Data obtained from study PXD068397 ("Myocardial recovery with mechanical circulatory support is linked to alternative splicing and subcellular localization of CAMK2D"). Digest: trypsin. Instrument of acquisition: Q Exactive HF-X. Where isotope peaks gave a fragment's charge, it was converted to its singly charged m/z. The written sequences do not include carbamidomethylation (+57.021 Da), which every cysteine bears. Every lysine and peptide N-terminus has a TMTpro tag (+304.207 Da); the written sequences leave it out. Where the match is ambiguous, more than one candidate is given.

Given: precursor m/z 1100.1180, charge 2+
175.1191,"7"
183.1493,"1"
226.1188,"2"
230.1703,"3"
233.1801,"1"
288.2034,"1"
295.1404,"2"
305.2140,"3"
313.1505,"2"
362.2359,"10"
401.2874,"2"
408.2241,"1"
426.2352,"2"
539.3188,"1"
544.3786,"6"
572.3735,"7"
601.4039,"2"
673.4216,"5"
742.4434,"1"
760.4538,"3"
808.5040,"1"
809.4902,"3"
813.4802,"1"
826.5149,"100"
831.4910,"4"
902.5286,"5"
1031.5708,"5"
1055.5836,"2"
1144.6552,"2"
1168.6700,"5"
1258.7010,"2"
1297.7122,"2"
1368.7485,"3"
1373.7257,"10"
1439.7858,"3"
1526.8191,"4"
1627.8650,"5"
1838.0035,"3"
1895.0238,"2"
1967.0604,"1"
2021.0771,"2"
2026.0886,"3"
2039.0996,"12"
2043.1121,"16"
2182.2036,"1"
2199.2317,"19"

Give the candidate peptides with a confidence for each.
GPITSAAELNDPQSILLR (99%)

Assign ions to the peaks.
* 175.1191 = y1+
* 226.1188 = int. PQ
* 288.2034 = y2+
* 295.1404 = int. PQS-H2O
* 305.2140 = tag ion
* 313.1505 = int. PQS
* 362.2359 = b1+
* 401.2874 = y3+
* 426.2352 = int. PQSI
* 539.3188 = int. PQSIL
* 544.3786 = a3+
* 572.3735 = b3+
* 601.4039 = y5+
* 673.4216 = b4+
* 742.4434 = b5-H2O+
* 760.4538 = b5+
* 808.5040 = y7-H2O+
* 809.4902 = y7-NH3+
* 813.4802 = b6-H2O+
* 826.5149 = y7+
* 831.4910 = b6+
* 902.5286 = b7+
* 1031.5708 = b8+
* 1055.5836 = y9+
* 1144.6552 = b9+
* 1168.6700 = y10+
* 1258.7010 = b10+
* 1297.7122 = y11+
* 1368.7485 = y12+
* 1373.7257 = b11+
* 1439.7858 = y13+
* 1526.8191 = y14+
* 1627.8650 = y15+
* 1838.0035 = y17+
* 1895.0238 = b16-NH3+
* 2199.2317 = p+

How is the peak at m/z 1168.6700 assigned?
mz=1168.6700; ion=y10+; description=the last 10 residues (LNDPQSILLR), charge 1+

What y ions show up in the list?
y1, y2, y3, y5, y7, y9, y10, y11, y12, y13, y14, y15 and y17.

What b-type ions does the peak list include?
b1, b3, b4, b5, b6, b7, b8, b9, b10 and b11.

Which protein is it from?
Endoglin (ENG, P17813), residues 154 to 171.